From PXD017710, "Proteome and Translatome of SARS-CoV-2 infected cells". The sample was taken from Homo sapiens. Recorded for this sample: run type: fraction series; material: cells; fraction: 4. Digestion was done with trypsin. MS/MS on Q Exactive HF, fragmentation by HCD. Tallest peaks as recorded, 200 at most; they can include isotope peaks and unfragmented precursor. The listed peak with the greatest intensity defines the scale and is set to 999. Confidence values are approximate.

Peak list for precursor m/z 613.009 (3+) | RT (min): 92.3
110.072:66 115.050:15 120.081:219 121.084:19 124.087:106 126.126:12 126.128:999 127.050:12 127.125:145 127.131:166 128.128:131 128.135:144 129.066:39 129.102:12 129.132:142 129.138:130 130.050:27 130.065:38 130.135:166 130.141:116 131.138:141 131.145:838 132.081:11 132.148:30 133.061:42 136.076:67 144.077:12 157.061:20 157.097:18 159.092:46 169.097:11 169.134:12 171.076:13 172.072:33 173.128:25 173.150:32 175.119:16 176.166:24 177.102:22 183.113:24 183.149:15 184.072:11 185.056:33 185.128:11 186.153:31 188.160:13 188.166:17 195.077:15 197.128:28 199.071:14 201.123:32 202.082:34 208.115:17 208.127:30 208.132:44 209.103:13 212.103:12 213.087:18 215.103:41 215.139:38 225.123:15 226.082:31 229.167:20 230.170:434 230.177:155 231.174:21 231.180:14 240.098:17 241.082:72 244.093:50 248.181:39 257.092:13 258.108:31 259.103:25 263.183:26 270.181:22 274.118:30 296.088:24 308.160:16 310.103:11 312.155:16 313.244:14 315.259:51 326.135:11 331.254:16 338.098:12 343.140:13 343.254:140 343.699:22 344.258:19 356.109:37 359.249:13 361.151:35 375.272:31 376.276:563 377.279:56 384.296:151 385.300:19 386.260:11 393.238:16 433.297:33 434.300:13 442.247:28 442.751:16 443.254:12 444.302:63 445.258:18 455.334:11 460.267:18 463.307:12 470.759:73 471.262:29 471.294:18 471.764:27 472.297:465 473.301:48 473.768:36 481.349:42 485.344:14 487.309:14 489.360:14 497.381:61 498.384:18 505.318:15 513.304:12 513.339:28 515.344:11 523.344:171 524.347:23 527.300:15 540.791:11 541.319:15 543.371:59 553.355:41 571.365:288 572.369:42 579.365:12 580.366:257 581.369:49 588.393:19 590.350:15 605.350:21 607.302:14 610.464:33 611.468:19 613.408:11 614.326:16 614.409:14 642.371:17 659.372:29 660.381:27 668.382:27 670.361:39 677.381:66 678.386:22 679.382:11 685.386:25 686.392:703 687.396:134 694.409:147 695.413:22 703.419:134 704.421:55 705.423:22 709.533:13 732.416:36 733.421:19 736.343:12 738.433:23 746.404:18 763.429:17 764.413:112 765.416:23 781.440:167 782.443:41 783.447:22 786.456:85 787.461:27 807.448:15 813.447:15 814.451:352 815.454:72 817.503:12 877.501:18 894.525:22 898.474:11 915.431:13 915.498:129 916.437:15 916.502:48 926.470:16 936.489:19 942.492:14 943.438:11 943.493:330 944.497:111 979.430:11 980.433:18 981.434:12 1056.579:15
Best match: (tmt)-LEVDQELSNGFK(tmt)
P(correct): 0.99
Modified residues: a TMT 6/10/11-plex tag on the N-terminus and a TMT 6/10/11-plex tag on K12
Molecular formula: C76[13C]8H135N17[15N]2O26
Calculated monoisotopic mass: 1836.0035 Da
Intensity explained: 74%
Bond coverage: 11 of 11
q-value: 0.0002
Species: Homo sapiens
Order taken from the database: none
Ion assignments: 376.28 [y1], 523.34 [y2], 580.37 [y3], 694.41 [y4], 781.44 [y5], 894.53 [y6], 343.25 [b1], 472.30 [b2], 571.37 [b3], 686.39 [b4], 814.45 [b5], 943.49 [b6], 1056.58 [b7], 359.25 [y1-NH3], 677.38 [y4-NH3], 763.43 [y5-H2O], 764.41 [y5-NH3], 877.50 [y6-NH3], 553.36 [b3-H2O], 668.38 [b4-H2O], 926.47 [b6-NH3], 315.26 [a1], 444.30 [a2], 543.37 [a3], 786.46 [a5], 915.50 [a6], 144.08 [int(NG-CO)], 172.07 [int(NG)], 173.13 [int(LS-CO)], 183.11 [int(LS-H2O)], 184.07 [int(SN-H2O)], 201.12 [int(LS)], 202.08 [int(SN)], 215.10 [int(VD)], 240.10 [int(QE-H2O)], 244.09 [int(DQ)], 258.11 [int(QE)], 259.10 [int(SNG)], 120.08 [Imm-F], 230.17 [whole tag], 126.13 [tag reporter], 126.13 [tag reporter], 127.13 [tag reporter], 127.13 [tag reporter], 128.13 [tag reporter], 128.14 [tag reporter], 129.13 [tag reporter], 129.14 [tag reporter], 130.14 [tag reporter], 130.14 [tag reporter], 131.14 [tag reporter], 131.15 [tag reporter], 121.08 [Imm-F isotope], 132.15 [tag reporter isotope], 231.17 [whole tag isotope], 344.26 [b1 isotope], 377.28 [y1 isotope], 473.30 [b2 isotope], 524.35 [y2 isotope], 572.37 [b3 isotope], 581.37 [y3 isotope], 678.39 [y4-NH3 isotope], 687.40 [b4 isotope], 695.41 [y4 isotope], 765.42 [y5-NH3 isotope], 782.44 [y5 isotope], 783.45 [y5 2nd isotope], 787.46 [a5 isotope], 815.45 [b5 isotope], 916.50 [a6 isotope], 944.50 [b6 isotope]